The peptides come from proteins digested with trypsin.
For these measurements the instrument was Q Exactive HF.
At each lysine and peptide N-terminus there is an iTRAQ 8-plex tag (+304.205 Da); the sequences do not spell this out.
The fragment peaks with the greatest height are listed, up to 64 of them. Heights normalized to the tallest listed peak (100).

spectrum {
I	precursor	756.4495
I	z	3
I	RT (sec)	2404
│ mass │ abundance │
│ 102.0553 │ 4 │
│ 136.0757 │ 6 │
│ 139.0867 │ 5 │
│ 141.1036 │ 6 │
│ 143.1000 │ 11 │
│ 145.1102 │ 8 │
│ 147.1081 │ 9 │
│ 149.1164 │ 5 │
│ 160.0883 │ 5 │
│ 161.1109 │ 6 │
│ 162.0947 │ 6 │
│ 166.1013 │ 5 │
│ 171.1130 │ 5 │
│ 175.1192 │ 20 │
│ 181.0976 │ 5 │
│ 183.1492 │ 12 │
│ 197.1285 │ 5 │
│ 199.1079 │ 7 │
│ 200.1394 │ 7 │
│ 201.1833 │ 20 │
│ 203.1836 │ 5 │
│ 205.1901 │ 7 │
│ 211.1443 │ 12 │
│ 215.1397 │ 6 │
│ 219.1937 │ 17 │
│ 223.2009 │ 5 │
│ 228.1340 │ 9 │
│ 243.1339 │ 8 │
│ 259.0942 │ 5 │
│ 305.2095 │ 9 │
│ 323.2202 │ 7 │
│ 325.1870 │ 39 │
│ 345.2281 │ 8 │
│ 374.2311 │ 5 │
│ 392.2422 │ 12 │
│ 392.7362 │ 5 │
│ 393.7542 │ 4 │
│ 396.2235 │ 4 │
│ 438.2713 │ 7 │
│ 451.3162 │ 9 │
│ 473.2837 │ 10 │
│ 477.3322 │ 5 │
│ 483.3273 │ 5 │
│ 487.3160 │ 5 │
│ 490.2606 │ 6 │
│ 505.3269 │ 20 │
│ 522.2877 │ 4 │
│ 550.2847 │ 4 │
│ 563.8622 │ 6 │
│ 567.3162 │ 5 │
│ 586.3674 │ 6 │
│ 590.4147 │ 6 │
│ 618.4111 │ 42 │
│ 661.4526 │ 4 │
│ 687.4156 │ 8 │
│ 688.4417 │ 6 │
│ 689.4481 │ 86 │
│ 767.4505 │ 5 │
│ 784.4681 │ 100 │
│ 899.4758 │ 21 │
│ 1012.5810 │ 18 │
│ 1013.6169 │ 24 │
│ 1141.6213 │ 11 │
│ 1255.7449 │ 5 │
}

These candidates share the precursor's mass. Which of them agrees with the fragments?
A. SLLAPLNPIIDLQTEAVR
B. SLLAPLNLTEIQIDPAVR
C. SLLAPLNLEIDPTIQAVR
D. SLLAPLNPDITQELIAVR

C - SLLAPLNLEIDPTIQAVR.

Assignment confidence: 0.99
Marked peaks:
* 175.1192 = y1
* 345.2281 = y3
* 473.2837 = y4
* 586.3674 = y5
* 687.4156 = y6
* 784.4681 = y7
* 392.7362 = y7²⁺
* 1012.5810 = y9
* 1141.6213 = y10
* 392.2422 = b1
* 505.3269 = b2
* 618.4111 = b3
* 689.4481 = b4
* 1013.6169 = b7
* 1255.7449 = b9
* 767.4505 = y7-NH3
* 487.3160 = b2-H2O
* 477.3322 = a2
* 590.4147 = a3
* 661.4526 = a4
* 171.1130 = int. AV
* 181.0976 = int. PT-H2O
* 183.1492 = int. PL-CO
* 197.1285 = int. TI-H2O
* 199.1079 = int. PT
* 200.1394 = int. LN-CO
* 211.1443 = int. PL
* 215.1397 = int. TI
* 228.1340 = int. LN
* 243.1339 = int. LE
* 325.1870 = int. PLN
* 396.2235 = int. APLN
* 438.2713 = int. PLNL
* 567.3162 = int. PLNLE
* 102.0553 = imm. E